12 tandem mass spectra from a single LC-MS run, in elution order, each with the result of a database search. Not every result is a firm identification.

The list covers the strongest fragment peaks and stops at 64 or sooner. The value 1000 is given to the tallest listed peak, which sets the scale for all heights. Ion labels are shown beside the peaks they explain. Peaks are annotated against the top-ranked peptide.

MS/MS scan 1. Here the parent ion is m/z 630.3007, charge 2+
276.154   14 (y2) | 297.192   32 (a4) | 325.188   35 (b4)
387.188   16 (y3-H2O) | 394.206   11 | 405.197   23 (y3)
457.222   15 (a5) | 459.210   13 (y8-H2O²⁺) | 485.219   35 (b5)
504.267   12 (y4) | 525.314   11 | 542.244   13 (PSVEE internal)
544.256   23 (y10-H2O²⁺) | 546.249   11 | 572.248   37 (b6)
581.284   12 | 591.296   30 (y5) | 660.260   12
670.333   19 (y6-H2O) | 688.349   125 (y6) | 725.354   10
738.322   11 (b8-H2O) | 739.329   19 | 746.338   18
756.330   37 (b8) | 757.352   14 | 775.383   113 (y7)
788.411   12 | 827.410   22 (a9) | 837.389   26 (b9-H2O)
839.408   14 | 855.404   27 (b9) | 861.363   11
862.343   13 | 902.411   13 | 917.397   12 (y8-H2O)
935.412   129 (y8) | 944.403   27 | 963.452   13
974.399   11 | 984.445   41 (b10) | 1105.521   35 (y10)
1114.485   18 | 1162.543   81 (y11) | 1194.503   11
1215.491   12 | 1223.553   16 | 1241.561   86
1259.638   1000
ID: PGGLC(+57.02)SPSVEEK [0.99]
Mods: carbamidomethylation on C5 | Formula: C52H86N14O20S | Backbone bonds with an ion: 9 of 11 | Protein: BRI3-binding protein (Bri3bp, Q8BXV2) | Observed mass: 1258.587 Da | Order not shown by the fragments: G3-L4, E11-K12

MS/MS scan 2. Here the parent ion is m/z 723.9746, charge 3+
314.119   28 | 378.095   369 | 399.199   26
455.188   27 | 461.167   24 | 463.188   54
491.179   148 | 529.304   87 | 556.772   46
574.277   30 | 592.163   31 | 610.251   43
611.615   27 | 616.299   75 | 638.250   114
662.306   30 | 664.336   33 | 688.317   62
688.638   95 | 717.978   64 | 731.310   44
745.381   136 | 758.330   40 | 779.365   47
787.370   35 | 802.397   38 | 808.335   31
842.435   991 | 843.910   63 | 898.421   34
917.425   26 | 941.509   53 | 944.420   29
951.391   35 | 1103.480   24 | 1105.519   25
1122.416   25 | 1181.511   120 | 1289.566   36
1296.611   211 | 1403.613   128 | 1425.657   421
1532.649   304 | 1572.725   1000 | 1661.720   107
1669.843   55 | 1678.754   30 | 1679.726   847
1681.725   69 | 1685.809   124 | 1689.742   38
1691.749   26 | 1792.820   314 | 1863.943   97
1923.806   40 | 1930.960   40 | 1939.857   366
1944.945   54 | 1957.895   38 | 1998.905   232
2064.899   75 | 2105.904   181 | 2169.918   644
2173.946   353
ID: none found
Observed mass: 2168.902 Da

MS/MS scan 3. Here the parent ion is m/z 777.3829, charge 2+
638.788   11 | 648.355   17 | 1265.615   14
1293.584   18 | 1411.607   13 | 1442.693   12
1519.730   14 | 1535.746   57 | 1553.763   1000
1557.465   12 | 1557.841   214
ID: unidentified
Observed mass: 1552.751 Da

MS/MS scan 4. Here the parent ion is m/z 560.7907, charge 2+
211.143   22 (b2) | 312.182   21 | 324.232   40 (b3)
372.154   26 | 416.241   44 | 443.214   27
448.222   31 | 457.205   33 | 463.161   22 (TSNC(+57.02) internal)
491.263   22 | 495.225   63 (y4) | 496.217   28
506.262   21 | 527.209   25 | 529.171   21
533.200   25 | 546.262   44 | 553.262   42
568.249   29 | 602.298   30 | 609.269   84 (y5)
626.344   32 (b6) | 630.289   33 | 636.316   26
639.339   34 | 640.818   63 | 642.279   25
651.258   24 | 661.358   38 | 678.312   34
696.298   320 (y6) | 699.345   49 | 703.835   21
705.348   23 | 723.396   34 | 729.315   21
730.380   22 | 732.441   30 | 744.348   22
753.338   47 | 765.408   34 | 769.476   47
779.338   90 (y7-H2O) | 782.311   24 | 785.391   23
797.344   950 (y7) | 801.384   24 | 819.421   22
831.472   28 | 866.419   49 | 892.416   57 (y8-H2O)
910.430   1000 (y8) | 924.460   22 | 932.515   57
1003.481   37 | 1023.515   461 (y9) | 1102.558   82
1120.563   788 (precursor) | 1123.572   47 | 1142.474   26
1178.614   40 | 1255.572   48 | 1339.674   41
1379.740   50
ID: PLITSNC(+57.02)TSK [0.99]
Mods: carbamidomethylation on C7 | Formula: C46H81N13O17S | Backbone bonds with an ion: 6 of 9 | Protein: CLIP-associating protein 2 (Clasp2, Q8BRT1) | Observed mass: 1119.567 Da | Order not shown by the fragments: C7-K10

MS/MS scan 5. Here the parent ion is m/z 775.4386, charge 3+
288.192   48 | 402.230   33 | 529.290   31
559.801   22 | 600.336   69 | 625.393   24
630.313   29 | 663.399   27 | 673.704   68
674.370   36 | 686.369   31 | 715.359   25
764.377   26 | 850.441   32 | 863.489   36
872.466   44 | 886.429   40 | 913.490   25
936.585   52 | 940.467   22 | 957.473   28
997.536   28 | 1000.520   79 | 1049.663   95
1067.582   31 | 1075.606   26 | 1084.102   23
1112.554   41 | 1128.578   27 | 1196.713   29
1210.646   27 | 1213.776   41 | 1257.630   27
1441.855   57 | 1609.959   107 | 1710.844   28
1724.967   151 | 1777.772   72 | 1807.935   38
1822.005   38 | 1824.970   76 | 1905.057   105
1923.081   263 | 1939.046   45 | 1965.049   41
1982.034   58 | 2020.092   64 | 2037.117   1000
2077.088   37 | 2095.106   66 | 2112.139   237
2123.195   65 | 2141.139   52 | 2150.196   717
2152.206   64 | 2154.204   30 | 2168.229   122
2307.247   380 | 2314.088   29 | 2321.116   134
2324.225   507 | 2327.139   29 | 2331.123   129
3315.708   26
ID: none found
Observed mass: 2323.294 Da

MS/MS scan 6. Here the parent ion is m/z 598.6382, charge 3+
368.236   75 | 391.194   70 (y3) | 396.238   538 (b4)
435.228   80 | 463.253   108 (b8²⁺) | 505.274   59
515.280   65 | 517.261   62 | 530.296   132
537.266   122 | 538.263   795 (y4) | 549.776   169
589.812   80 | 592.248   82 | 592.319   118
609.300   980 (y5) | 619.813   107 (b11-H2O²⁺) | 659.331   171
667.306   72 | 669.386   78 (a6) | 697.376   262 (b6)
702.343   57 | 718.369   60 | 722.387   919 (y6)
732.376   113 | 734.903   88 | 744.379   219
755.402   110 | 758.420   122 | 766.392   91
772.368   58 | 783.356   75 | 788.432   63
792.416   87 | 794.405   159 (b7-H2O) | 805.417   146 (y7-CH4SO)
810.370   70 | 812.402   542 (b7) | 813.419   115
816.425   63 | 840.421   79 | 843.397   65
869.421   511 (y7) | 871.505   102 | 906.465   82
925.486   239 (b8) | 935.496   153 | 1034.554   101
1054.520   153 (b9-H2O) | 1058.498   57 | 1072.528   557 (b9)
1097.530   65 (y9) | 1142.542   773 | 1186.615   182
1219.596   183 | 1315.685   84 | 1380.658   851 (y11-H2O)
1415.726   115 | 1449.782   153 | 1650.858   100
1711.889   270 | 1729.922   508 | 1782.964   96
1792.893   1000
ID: RPAAW(+15.99)VDLM(+15.99)IAFESR [0.70]; alternatively none of these [0.30]
Observed mass: 1792.893 Da

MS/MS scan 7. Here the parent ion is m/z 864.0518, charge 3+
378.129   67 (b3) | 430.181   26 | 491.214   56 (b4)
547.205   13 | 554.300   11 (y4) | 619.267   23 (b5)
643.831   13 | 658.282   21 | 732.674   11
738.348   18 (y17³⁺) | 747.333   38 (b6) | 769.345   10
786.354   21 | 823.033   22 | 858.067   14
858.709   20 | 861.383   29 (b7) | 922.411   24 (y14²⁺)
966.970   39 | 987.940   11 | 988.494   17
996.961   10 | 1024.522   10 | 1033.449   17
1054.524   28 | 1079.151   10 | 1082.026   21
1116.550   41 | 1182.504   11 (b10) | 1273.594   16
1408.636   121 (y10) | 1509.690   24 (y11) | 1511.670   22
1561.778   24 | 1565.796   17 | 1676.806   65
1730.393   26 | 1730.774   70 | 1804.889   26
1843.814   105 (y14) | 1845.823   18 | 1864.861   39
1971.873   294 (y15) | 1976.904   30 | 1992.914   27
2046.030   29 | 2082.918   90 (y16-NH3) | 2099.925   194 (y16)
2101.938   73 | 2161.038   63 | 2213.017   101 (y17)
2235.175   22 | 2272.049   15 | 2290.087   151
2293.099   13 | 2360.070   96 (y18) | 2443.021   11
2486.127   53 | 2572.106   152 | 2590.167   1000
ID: DDFLQQNGYTP(+15.99)YDRFC(+57.02)PFYK [0.35]; alternatively none of these [0.65]
Observed mass: 2589.134 Da

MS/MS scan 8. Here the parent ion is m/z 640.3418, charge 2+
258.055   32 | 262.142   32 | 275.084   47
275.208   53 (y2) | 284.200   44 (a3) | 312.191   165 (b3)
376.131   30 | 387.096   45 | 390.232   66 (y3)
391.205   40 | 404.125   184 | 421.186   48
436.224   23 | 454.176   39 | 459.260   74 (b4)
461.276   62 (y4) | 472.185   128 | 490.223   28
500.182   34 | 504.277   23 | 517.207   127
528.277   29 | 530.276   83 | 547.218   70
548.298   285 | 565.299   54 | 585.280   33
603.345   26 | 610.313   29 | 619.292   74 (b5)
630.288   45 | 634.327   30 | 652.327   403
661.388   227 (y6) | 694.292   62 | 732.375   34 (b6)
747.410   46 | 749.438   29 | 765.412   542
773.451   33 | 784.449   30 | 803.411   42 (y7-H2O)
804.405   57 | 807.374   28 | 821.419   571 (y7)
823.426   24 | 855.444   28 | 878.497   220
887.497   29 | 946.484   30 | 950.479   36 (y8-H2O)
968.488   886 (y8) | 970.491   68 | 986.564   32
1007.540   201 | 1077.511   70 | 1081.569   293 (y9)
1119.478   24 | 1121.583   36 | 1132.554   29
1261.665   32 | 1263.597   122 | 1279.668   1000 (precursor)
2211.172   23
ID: (+27.99)-AVIFC(+57.02)LSADKK [0.85]; alternatively none of these [0.15]
Mods: formylation on the N-terminus and carbamidomethylation on C5 | Formula: C57H94N14O17S | Backbone bonds with an ion: 8 of 10 | Protein: Destrin (Dstn, Q9R0P5) | Observed mass: 1278.669 Da | Order not shown by the fragments: A1-V2

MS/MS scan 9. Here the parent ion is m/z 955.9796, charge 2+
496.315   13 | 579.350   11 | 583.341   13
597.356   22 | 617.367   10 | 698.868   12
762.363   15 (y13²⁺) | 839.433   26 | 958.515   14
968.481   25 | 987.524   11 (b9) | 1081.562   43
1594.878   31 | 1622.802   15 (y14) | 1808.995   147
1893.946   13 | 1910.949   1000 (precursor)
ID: (+27.99)-IFVGGIKEDTEEYNLR [0.35]; alternatively none of these [0.65]
Observed mass: 1909.945 Da

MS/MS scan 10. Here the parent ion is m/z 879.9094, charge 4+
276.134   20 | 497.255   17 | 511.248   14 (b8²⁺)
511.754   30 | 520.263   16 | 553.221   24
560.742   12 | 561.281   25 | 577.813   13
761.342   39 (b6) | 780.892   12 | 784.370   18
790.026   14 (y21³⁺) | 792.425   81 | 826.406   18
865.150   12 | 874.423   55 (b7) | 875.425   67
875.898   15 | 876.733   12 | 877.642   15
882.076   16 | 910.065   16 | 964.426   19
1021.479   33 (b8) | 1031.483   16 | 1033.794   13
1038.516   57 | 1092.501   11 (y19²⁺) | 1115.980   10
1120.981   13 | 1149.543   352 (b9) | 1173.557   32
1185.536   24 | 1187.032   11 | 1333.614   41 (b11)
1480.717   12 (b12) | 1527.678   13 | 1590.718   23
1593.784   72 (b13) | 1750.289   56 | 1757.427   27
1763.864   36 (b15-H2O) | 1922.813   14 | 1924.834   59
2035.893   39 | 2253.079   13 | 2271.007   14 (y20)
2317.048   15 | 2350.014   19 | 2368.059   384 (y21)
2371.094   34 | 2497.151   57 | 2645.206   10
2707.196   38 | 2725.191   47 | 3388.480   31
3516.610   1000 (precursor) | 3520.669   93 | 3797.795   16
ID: FRC(+57.02)PEALFQPSFLGMESC(+57.02)GIHET(-18.01)TFNSIMK [0.10]; alternatively FRC(+57.02)PEALFQPSFLGMESC(+57.02)GIHETT(-18.01)FNSIMK [0.10]; alternatively FRC(+57.02)PEALFQPSFLGMES(-18.01)C(+57.02)GIHETTFNSIMK [0.05]; alternatively FRC(+57.02)PEALFQPSFLGMESC(+57.02)GIHETTFNS(-18.01)IMK [0.05]; alternatively none of these [0.70]
Too few site-determining ions to place the modification firmly.
Observed mass: 3515.608 Da

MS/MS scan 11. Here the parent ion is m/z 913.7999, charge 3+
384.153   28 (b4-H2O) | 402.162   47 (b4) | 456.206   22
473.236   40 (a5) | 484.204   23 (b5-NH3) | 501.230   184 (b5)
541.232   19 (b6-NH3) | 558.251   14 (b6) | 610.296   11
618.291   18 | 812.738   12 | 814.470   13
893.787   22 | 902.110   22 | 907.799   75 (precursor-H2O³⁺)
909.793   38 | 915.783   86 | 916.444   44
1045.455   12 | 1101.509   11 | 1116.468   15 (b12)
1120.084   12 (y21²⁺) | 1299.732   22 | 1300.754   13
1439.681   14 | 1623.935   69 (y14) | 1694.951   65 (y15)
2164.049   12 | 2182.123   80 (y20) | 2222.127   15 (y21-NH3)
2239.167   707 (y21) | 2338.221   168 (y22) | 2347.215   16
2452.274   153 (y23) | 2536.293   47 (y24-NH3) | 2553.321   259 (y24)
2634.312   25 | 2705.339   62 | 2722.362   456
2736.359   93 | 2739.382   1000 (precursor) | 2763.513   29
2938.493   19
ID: DATNVGD(-18.01)EGGFAPNILENKEALELLK [0.25]; alternatively DATNVGDE(-18.01)GGFAPNILENKEALELLK [0.10]; alternatively none of these [0.65]
Too few site-determining ions to place the modification firmly.
Observed mass: 2738.378 Da

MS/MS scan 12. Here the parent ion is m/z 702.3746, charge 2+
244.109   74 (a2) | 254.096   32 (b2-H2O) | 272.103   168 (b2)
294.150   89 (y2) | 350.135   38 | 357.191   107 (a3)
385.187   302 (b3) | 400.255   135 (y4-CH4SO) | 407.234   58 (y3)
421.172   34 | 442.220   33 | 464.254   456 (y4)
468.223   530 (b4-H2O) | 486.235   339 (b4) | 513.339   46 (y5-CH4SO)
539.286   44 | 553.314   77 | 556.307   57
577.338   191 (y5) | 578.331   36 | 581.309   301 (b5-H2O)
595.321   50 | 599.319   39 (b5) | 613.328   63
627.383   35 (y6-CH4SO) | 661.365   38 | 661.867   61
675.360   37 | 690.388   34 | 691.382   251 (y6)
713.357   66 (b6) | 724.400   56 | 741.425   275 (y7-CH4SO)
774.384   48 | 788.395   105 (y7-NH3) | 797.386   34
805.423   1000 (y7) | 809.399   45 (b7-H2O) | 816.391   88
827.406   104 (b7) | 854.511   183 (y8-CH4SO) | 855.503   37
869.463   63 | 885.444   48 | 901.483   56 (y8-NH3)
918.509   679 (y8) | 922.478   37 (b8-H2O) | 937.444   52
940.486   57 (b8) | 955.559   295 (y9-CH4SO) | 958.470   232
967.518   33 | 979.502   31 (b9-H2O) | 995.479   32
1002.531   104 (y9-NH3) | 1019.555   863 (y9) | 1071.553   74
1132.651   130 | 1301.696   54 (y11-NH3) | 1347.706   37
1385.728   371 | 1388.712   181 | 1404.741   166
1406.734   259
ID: (+27.99)-GWLTINNIGIM(+15.99)K [0.90]
Mods: formylation on the N-terminus and oxidation on M11 | Formula: C63H102N16O18S | Backbone bonds with an ion: 9 of 11 | Protein: Dynamin-1 (Dnm1, P39053) | Observed mass: 1402.735 Da | Order not shown by the fragments: G1-W2, M11-K12

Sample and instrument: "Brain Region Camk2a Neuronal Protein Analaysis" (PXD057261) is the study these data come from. Taxon: Mus musculus. Proteins were subjected to digestion with trypsin. What were the spectra measured on? timsTOF Pro.